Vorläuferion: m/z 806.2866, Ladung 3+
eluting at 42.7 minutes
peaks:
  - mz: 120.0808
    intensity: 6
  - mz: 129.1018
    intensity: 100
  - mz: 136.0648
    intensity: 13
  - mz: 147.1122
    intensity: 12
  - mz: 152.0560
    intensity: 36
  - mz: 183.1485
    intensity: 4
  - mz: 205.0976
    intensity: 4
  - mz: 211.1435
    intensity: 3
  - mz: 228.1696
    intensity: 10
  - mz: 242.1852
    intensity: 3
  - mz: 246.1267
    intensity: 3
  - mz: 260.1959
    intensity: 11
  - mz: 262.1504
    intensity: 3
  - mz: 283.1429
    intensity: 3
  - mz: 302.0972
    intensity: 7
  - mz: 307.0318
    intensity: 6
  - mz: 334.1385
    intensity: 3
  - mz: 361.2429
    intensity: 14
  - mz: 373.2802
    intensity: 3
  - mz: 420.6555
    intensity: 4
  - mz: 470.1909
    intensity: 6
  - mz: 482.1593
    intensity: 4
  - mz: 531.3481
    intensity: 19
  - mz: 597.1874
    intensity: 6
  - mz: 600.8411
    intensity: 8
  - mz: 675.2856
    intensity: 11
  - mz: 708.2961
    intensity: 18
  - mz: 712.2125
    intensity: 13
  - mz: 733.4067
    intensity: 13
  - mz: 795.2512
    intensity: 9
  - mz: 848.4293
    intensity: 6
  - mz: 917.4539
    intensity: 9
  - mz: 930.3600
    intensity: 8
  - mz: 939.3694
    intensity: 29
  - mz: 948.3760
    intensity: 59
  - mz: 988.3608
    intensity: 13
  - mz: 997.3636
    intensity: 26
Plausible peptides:
  VKGGDDHDDT(+79.97)S(+79.97)DS(+79.97)DSDGLTLK: 85%
Modified residues: phosphorylation on T10, phosphorylation on S11 and phosphorylation on S13
Molecular formula: C86H140N25O50P3
Calculated monoisotopic mass: 2415.8394 Da
Bond coverage: 8 of 20
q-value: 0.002
From protein: Death-inducer obliterator 1 (DIDO1, Q9BTC0)
Observed mass: 2415.838 Da
Residues the ladder does not order: V1-K2, G3-D9, T10-S13, S15-D16, G17-L18
Peak assignments: y_1-H2O (129.1018), y_1 (147.1122), b_2-NH3 (211.1435), b_2 (228.1696), y_2-H2O (242.1852), y_2 (260.1959), y_3 (361.2429), b_9 2+ (470.1909), y_5 (531.3481), y_7 (733.4067), y_8 (848.4293), y_9-H3PO4 (917.4539), b_9 (939.3694)

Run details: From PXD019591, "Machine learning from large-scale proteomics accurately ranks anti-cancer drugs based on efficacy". The sample analysed here came from Homo sapiens. Conditions of this sample: material: cancer cell line. Proteins were digested with trypsin. Instrument for these spectra: Q Exactive Plus.